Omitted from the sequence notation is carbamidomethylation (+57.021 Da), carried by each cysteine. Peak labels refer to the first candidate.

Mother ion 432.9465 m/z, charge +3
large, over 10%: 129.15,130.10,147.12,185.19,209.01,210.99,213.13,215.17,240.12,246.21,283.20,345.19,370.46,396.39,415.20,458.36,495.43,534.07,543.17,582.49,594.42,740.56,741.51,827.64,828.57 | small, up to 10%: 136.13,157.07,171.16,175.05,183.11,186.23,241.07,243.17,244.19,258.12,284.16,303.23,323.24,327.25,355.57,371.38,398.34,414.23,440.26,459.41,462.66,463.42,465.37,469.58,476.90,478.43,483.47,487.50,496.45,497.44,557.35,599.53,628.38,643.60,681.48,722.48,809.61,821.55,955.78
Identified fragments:
* 147.12 = y1
* 246.21 = y2
* 345.19 = y3
* 458.36 = y4
* 643.60 = y6
* 740.56 = y7
* 827.64 = y8
* 414.23 = y8^2
* 955.78 = y9
* 478.43 = y9^2
* 543.17 = y10^2
* 599.53 = y11^2
* 213.13 = b2
* 557.35 = b5
* 476.90 = b9^2
* 129.15 = y1-H2O
* 327.25 = y3-H2O
* 534.07 = y10-H2O^2
* 821.55 = b8-H2O
* 185.19 = a2
* 459.41 = y4 13C
* 741.51 = y7 13C
* 828.57 = y8 13C
Match: VLEKSPGKLVVK
Reliability: high, 99%
Mods: none | Formula: C60H109N15O16 | Calculated monoisotopic mass: 1295.8177 Da | Precursor error: -0.0 ppm | Share of listed intensity explained: 54% | Bond coverage: 10 of 11 | Protein match: Methyl-CpG-binding protein 2 (Mecp2, Q9Z2D6) | Position in protein: 212-223 | Residues the ladder does not order: G7-K8

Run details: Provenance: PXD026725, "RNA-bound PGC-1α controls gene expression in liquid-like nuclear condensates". The origin of the sample is Mus musculus. Proteins were proteolysed with trypsin. Fragment m/z values are accurate only to about 0.5.